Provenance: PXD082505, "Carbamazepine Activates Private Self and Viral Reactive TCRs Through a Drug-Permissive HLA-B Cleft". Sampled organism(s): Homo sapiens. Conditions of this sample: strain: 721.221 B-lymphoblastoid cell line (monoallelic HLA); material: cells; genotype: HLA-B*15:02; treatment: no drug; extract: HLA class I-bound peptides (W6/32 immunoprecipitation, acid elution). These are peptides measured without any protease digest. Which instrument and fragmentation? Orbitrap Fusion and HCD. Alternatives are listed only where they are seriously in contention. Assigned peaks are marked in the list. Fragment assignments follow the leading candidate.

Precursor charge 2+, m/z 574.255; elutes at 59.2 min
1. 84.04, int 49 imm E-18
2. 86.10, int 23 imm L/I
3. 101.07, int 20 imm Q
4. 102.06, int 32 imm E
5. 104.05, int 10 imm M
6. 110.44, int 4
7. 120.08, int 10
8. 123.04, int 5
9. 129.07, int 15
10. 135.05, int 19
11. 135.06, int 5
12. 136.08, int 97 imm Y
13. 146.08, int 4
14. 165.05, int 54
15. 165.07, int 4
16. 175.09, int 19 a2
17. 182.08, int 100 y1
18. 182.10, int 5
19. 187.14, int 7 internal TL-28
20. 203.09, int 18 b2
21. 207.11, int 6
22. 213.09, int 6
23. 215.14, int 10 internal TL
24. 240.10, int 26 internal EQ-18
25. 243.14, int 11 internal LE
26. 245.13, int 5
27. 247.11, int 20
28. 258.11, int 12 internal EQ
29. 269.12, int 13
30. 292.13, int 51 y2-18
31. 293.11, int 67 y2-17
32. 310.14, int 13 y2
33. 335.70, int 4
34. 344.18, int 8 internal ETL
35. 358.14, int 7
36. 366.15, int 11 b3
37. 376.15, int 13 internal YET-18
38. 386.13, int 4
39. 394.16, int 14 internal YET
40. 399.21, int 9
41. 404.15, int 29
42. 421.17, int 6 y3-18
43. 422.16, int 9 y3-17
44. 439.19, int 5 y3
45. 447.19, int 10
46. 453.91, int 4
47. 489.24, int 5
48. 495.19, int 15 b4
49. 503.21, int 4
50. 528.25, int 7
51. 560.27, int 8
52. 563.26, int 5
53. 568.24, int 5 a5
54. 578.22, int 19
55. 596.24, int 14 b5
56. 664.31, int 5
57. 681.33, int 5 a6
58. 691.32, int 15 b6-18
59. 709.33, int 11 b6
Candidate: MAYETLEQY, probability 99%
Calculated monoisotopic mass: 1146.4903 Da
Matched intensity: 70%
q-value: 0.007
Protein's organism: Homo sapiens
Residues the ladder does not order: M1-A2